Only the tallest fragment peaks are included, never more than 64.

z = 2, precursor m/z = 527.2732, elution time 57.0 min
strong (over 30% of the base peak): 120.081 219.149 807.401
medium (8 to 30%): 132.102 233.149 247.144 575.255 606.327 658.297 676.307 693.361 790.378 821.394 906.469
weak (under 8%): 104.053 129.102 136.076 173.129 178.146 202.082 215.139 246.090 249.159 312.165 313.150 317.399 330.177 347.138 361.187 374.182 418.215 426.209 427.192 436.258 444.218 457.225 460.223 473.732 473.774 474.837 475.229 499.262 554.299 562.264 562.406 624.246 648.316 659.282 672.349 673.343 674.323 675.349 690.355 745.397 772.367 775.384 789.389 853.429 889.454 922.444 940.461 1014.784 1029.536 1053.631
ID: FVNSKNMTL
Chance of being right: 99%
Runners-up: nothing close
Modified residues: none
Formula: C46H76N12O14S
Precursor mass error: -0.6 ppm
Bonds covered: 7 of 8
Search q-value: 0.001
Protein: ATP-dependent RNA helicase DHX33 (DHX33, Q9H6R0)
Precursor neutral mass: 1052.532 Da
Peak labels:
ion	m/z
imm M	104.053
imm F	120.081
y1	132.102
internal NS	202.082
y2-H2O	215.139
a2	219.149
y2	233.149
internal NM	246.090
b2	247.144
internal NSK-H2O	312.165
internal NSK	330.177
internal NMT	347.138
b3	361.187
internal NSKN	444.218
y4-H2O	460.223
internal KNMT	475.229
y5	606.327
b6-H2O	672.349
y6-H2O	675.349
b6	690.355
y6	693.361
y7-H2O	789.389
y7-NH3	790.378
y7	807.401
b7	821.394
y8	906.469
b8	922.444

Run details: The sample is from Homo sapiens. Sample preparation did not include digestion with a protease. These spectra were measured on Orbitrap Fusion Lumos.